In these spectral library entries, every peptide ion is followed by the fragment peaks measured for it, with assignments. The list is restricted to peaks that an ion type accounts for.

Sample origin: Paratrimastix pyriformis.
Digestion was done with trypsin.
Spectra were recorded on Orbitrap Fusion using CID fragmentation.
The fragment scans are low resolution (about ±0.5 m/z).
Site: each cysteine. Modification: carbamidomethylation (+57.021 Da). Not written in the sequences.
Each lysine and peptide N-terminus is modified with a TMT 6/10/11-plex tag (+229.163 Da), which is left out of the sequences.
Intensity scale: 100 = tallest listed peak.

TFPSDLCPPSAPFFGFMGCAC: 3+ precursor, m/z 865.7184
467.1	10	y4
478.2	6	b2
525.9	12	b7++
598.3	14	y5
599.1	5	y5 iso1
693.0	29	b11-H2O++
701.8	11	b11++
745.4	7	y6
777.2	8	b5
802.2	7	y7
890.6	17	b6
891.8	5	b6 iso1
949.3	13	y8
950.3	6	y8 iso1
1050.5	100	b7
1051.6	60	b7 iso1
1093.7	4	b18++
1193.5	24	y10
1402.7	6	b11
1545.7	7	y14
Certainty: high, 99%

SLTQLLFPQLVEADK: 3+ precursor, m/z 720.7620
376.3	31	y1
377.3	4	y1 iso1
386.9	11	b5++ or y5-H2O++
443.4	26	b6++ or y6-H2O++
473.3	5	y2-H2O
491.3	65	y2
492.3	15	y2 iso1
516.8	15	b7++ or y7++
544.3	4	y3-H2O
555.9	10	y8-H2O++
562.3	42	y3
563.3	12	y3 iso1
565.0	100	y8++
629.4	12	b9++ or y9-H2O++
638.3	28	y9++
659.4	7	b4
673.3	7	y4-H2O
686.1	97	b10++
691.3	60	y4
692.3	22	y4 iso1
735.7	48	b11++
772.4	18	b5 or y5-H2O
790.5	30	y5
791.5	16	y5 iso1
800.3	30	b12++
836.0	36	b13++
885.5	40	b6
1032.6	98	b7
1033.8	78	b7 iso1
1128.8	19	y8
1275.8	4	y9
Certainty: high, 99%